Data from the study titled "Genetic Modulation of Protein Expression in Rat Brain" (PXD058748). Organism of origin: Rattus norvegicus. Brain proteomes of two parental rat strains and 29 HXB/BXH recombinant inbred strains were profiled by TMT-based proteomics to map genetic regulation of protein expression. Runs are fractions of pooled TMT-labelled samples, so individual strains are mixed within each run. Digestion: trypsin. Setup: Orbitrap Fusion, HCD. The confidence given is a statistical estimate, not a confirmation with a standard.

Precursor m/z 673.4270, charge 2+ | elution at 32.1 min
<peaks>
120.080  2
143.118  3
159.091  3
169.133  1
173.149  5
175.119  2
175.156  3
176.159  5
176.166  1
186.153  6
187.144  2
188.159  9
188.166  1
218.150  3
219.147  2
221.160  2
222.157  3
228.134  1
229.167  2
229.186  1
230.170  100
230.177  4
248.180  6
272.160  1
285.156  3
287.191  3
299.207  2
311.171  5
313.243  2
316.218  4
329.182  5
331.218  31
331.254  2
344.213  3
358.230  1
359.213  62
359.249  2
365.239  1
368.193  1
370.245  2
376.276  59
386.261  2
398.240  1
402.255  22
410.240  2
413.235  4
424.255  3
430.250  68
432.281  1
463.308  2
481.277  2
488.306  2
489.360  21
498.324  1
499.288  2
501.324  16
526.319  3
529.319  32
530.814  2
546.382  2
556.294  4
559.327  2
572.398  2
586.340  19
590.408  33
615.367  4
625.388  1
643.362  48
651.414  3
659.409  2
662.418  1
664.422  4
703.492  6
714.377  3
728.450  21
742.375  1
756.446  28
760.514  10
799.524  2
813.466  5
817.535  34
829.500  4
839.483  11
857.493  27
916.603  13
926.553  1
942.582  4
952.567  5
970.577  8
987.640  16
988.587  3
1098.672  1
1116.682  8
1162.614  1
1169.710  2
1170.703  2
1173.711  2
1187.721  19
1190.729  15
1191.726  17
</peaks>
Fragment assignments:
| m/z | ion |
|---|---|
| 376.276 | y1 |
| 489.360 | y2 |
| 590.408 | y3 |
| 703.492 | y4 |
| 760.514 | y5 |
| 817.535 | y6 |
| 916.603 | y7 |
| 987.640 | y8 |
| 359.213 | b1 |
| 430.250 | b2 |
| 529.319 | b3 |
| 586.340 | b4 |
| 643.362 | b5 |
| 756.446 | b6 |
| 857.493 | b7 |
| 970.577 | b8 |
| 359.249 | y1-NH3 |
| 572.398 | y3-H2O |
| 799.524 | y6-H2O |
| 839.483 | b7-H2O |
| 952.567 | b8-H2O |
| 331.218 | a1 |
| 402.255 | a2 |
| 501.324 | a3 |
| 615.367 | a5 |
| 728.450 | a6 |
| 829.500 | a7 |
| 942.582 | a8 |
| 664.422 | prec-H2O 2+ |
| 228.134 | AVG internal |
| 272.160 | GIT internal |
| 285.156 | AVGG internal |
| 329.182 | GGIT internal |
| 230.170 | intact tag |
Suggested sequence: [+229.1629]-EAVGGITIK[+229.1629] (0.99)
Mods: a TMT 6/10/11-plex tag on the N-terminus and a TMT 6/10/11-plex tag on K9
Calculated monoisotopic mass: 1344.8382 Da
Precursor mass error: +0.9 ppm
Intensity explained: 77%
Species: Rattus norvegicus
Neutral mass: 1344.839 Da
Order not fixed by the main ion series: none